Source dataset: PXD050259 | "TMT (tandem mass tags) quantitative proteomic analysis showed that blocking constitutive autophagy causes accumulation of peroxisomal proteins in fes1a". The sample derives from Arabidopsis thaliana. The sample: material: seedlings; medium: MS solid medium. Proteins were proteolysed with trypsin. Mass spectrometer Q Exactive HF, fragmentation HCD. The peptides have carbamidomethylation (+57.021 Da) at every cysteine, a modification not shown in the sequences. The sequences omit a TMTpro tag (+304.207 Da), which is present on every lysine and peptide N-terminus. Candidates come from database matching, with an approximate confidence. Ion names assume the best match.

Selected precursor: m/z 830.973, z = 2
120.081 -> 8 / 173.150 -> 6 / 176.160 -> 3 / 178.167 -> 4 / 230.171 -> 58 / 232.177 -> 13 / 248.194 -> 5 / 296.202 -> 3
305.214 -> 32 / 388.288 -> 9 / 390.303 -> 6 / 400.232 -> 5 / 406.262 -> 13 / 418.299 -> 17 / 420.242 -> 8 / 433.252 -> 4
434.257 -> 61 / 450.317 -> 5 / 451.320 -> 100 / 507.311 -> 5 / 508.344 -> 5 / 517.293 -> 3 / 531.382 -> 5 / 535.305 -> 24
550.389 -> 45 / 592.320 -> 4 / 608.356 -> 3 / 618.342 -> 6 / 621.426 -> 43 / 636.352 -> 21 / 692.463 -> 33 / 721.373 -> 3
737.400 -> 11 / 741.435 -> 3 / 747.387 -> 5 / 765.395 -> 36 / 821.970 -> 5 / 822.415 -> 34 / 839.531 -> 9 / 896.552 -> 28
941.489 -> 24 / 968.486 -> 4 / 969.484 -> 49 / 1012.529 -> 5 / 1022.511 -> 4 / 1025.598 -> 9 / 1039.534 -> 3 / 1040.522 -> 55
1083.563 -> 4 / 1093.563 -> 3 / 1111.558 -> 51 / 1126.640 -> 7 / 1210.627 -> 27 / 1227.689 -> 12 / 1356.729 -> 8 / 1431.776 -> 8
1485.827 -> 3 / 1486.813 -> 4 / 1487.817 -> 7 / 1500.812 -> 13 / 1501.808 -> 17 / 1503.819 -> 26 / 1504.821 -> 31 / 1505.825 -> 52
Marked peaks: 451.320 -> y1, 550.389 -> y2, 621.426 -> y3, 692.463 -> y4, 839.531 -> y5, 896.552 -> y6, 1025.598 -> y7, 1126.640 -> y8, 1227.689 -> y9, 434.257 -> b1, 535.305 -> b2, 636.352 -> b3, 765.395 -> b4, 822.415 -> b5, 969.484 -> b6, 1040.522 -> b7, 1111.558 -> b8, 1210.627 -> b9, 517.293 -> b2-H2O, 618.342 -> b3-H2O, 747.387 -> b4-H2O, 1022.511 -> b7-H2O, 406.262 -> a1, 507.311 -> a2, 608.356 -> a3, 737.400 -> a4, 941.489 -> a6, 1012.529 -> a7, 1083.563 -> a8, 821.970 -> precursor-H2O²⁺, 120.081 -> imm. F, 305.214 -> intact tag
Interpretation: ETTEGFAAVK
Probability: 99%
Mods: only the fixed ones; Backbone bonds with an ion: 9 of 9; From protein: UDP-glucose 6-dehydrogenase 3 (UGD3, Q9LF33); Protein positions: 180-189; Observed mass: 1659.931 Da; Stretches of unproven order: none